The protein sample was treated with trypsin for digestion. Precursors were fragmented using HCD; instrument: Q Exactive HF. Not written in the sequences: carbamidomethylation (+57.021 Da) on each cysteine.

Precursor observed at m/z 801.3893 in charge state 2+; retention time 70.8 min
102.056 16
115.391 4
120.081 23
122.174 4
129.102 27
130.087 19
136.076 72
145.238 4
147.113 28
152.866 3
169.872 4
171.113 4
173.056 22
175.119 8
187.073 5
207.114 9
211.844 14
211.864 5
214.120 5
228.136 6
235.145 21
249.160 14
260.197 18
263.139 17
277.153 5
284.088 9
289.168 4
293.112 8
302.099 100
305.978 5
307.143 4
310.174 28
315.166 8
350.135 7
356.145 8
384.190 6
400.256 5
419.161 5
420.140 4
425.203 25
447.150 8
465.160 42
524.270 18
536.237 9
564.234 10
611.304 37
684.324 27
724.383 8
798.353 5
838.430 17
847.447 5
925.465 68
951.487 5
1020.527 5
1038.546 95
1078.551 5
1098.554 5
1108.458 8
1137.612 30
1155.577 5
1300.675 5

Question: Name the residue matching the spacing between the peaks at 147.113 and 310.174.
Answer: Delta = 163.061; match: tyrosine (Y) (residue mass 163.063).

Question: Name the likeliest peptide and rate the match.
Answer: DGEYVISNISVDYK (confidence 99%)

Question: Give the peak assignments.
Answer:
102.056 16 imm. E
115.391 4 ?
120.081 23 ?
122.174 4 ?
129.102 27 y1-H2O
130.087 19 y1-NH3
136.076 72 imm. Y
145.238 4 ?
147.113 28 y1
152.866 3 ?
169.872 4 ?
171.113 4 ?
173.056 22 b2
175.119 8 ?
187.073 5 int(GE)
207.114 9 ?
211.844 14 ?
211.864 5 ?
214.120 5 ?
228.136 6 int(NI)
235.145 21 int(YV-CO)
249.160 14 ?
260.197 18 ?
263.139 17 int(YV)
277.153 5 ?
284.088 9 b3-H2O
289.168 4 ?
293.112 8 int(EY)
302.099 100 b3
305.978 5 ?
307.143 4 ?
310.174 28 y2
315.166 8 int(ISN)
350.135 7 int(GEY)
356.145 8 ?
384.190 6 ?
400.256 5 ?
419.161 5 ?
420.140 4 ?
425.203 25 y3
447.150 8 b4-H2O
465.160 42 b4
524.270 18 y4
536.237 9 a5
564.234 10 b5
611.304 37 y5
684.324 27 ?
724.383 8 y6
798.353 5 ?
838.430 17 y7
847.447 5 ?
925.465 68 y8
951.487 5 ?
1020.527 5 y9-H2O
1038.546 95 y9
1078.551 5 ?
1098.554 5 ?
1108.458 8 ?
1137.612 30 y10
1155.577 5 ?
1300.675 5 y11

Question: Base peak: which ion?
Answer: Ion: b3. m/z: 302.099. Corresponds to the first 3 residues (DGE), charge 1+.

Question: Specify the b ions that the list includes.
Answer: b2, b3, b4 and b5.

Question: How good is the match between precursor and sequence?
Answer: The expected m/z is 801.3883, making the error +1.2 ppm.

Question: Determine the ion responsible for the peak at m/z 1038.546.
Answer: At m/z 1038.546 the ion is y9, which denotes the last 9 residues (ISNISVDYK), charge 1+.